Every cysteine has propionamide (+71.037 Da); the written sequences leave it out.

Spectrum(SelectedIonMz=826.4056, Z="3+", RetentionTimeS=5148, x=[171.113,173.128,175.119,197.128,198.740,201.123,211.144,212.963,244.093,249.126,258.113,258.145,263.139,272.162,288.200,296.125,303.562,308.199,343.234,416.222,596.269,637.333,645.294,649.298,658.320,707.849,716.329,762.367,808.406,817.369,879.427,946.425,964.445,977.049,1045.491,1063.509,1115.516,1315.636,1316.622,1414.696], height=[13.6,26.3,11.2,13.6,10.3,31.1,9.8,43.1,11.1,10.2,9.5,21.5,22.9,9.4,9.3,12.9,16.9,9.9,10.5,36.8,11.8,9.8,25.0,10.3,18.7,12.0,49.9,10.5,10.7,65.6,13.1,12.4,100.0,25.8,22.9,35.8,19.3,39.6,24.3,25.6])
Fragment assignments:
175.119 → y1
416.222 → y4
645.294 → y6
716.329 → y7
817.369 → y8
964.445 → y9
1063.509 → y10
201.123 → b2
258.145 → b3
1315.636 → b12
658.320 → b12^2+
1414.696 → b13
707.849 → b13^2+
946.425 → y9-H2O
1045.491 → y10-H2O
879.427 → y16-H2O^2+
173.128 → a2
171.113 → int(LG)
Interpretation: SLGISPFHEFAEVVFTANDSGPR
Assignment confidence: fairly high
Not ruled out: nothing close
Share of listed intensity explained: 64% | Backbone bonds with an ion: 10 of 22 | Protein: Transthyretin (TTR, O46375) | Protein positions: 101-123 | Neutral mass: 2476.195 Da | Order not shown by the fragments: S1-L2, I4-E12, N18-D19, S20-P22

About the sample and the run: Derived from Bos taurus. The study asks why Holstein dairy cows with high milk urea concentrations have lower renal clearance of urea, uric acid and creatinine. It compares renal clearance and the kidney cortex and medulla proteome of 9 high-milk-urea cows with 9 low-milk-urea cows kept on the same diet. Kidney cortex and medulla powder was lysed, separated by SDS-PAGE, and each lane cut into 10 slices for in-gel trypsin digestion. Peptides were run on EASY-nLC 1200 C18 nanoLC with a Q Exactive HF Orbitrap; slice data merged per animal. Conditions of this sample: strain: German Holstein; material: kidney cortex and medulla; medium: total mixed ration, 15% crude protein. Digestion protease: trypsin. MS used: Q Exactive HF.